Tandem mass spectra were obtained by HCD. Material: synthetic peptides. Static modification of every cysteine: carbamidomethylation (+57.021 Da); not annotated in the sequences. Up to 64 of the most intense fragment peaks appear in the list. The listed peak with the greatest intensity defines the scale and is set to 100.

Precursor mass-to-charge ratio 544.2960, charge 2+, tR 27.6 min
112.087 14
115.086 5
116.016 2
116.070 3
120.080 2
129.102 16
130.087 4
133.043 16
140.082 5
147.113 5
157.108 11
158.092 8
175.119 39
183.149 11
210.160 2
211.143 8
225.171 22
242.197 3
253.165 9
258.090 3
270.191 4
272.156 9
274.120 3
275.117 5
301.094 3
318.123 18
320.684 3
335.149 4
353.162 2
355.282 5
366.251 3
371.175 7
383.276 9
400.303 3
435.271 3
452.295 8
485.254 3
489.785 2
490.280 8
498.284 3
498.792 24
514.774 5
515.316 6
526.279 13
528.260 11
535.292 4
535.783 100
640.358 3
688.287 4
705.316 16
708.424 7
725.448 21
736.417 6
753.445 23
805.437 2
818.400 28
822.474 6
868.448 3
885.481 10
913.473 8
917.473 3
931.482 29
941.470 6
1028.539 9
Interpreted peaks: {"y1 +R": 175.119, "y2 +C": 335.149, "y5 +CPL": 705.316, "y5++": 353.162, "y6 +L": 818.400, "y7 +L": 931.482, "b2 +RL": 270.191, "b3 +L": 383.276, "b4++ +C": 272.156, "b5 +P": 640.358, "b5++": 320.684, "b6 +L": 753.445, "b7 +C": 913.473, "y1-H2O": 157.108, "y1-NH3": 158.092, "y2-NH3": 318.123, "y4-NH3": 528.260, "y5-NH3": 688.287, "b2-NH3": 253.165, "b3-NH3": 366.251, "b4-NH3": 526.279, "b6-NH3": 736.417, "a2": 242.197, "a3": 355.282, "a6": 725.448, "a7": 885.481, "parent-H2O++": 535.292, "parent-NH3++": 535.783, "internal-PL-CO": 183.149, "internal-PL": 211.143, "internal-CP": 258.090, "internal-LC": 274.120, "internal-LCP": 371.175, "immonium R-NH3": 112.087, "immonium C(cam)": 133.043}
Interpretation: RLLCPLCR 99%
Modified residues: only the fixed ones; Formula: C45H82N16O11S2; Precursor mass error: -1.5 ppm; Bond coverage: 7 of 7; Measured neutral mass: 1086.577 Da; Residues whose order the peaks leave open: none